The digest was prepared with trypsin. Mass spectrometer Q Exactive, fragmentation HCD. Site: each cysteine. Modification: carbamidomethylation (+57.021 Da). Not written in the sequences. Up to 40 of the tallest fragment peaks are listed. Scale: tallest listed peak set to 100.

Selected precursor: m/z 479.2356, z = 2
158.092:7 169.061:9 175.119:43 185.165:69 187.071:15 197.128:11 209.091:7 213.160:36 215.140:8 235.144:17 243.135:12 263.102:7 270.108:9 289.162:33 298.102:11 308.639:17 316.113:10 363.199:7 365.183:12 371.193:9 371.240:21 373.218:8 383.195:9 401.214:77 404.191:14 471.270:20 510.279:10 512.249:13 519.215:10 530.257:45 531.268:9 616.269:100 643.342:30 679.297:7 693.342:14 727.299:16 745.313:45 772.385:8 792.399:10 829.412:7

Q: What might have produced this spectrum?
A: VLEPDDNR
Conf.: secure
Could also be: n/a

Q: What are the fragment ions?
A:
616.269 → y5
185.165 → a2
745.313 → y6
175.119 → y1
213.160 → b2
289.162 → y2
308.639 → y5^2+
727.299 → y6-H2O
404.191 → y3
243.135 → int(LE)
519.215 → y4
215.140 → int(LE-CO)
158.092 → y1-NH3

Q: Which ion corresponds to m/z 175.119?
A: It is y1 at m/z 175.119: the last residue (R), charge 1+.